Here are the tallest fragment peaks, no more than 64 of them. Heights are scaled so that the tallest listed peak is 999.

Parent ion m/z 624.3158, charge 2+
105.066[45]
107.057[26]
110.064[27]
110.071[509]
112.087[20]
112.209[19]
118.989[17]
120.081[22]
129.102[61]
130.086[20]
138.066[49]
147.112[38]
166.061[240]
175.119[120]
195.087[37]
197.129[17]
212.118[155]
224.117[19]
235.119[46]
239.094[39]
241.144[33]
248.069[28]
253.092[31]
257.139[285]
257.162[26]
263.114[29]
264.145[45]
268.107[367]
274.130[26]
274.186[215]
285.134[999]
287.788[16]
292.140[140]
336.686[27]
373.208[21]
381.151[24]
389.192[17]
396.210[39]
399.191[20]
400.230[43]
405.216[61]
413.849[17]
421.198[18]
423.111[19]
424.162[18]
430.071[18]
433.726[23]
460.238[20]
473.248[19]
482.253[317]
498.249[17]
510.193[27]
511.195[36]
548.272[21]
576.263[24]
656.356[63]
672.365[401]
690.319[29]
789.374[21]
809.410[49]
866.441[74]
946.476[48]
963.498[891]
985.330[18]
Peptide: FHPGHPTAEVR
Estimated confidence: 99%
Monoisotopic mass: 1246.6207 Da
Share of listed intensity explained: 71%
Backbone bonds with an ion: 6 of 10
Protein's organism: Salmo salar
Precursor neutral mass: 1246.617 Da
Order not shown by the fragments: F1-H2, P6-E9
Matched peaks:
105.066[45] [n/a]
107.057[26] [n/a]
110.064[27] [n/a]
110.071[509] [Imm-H]
112.087[20] [Imm-R-NH3]
112.209[19] [n/a]
118.989[17] [n/a]
120.081[22] [Imm-F]
129.102[61] [n/a]
130.086[20] [n/a]
138.066[49] [n/a]
147.112[38] [n/a]
166.061[240] [n/a]
175.119[120] [y1]
195.087[37] [int(GH)]
197.129[17] [n/a]
212.118[155] [n/a]
224.117[19] [n/a]
235.119[46] [int(HP)]
239.094[39] [n/a]
241.144[33] [n/a]
248.069[28] [n/a]
253.092[31] [n/a]
257.139[285] [a2]
257.162[26] [y2-NH3]
263.114[29] [n/a]
264.145[45] [n/a]
268.107[367] [n/a]
274.130[26] [n/a]
274.186[215] [y2]
285.134[999] [b2]
287.788[16] [n/a]
292.140[140] [int(HPG)]
336.686[27] [y6++]
373.208[21] [n/a]
381.151[24] [n/a]
389.192[17] [int(PGHP)]
396.210[39] [y7-H2O++]
399.191[20] [n/a]
400.230[43] [n/a]
405.216[61] [y7++]
413.849[17] [n/a]
421.198[18] [b4-H2O]
423.111[19] [n/a]
424.162[18] [n/a]
430.071[18] [n/a]
433.726[23] [y8++]
460.238[20] [n/a]
473.248[19] [y9-H2O++]
482.253[317] [y9++]
498.249[17] [n/a]
510.193[27] [n/a]
511.195[36] [n/a]
548.272[21] [a5]
576.263[24] [b5]
656.356[63] [n/a]
672.365[401] [y6]
690.319[29] [n/a]
789.374[21] [n/a]
809.410[49] [n/a]
866.441[74] [y8]
946.476[48] [y9-NH3]
963.498[891] [y9]
985.330[18] [n/a]

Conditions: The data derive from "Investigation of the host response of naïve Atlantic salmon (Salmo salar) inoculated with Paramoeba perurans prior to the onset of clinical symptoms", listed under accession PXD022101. This sample is of Salmo salar origin. Naive Atlantic salmon were challenged with the amoeba Paramoeba perurans, the cause of amoebic gill disease, and gill and serum were sampled from unchallenged controls and at 2, 3, 4, 7, 9, 11 and 14 days post-inoculation (four fish per timepoint). Label-free proteomics compared each timepoint with naive controls to characterise the early host immune response. This deposit holds serum runs only. Sample conditions: material: blood serum. Cleavage enzyme: trypsin. Recorded with HCD fragmentation (instrument: Q Exactive).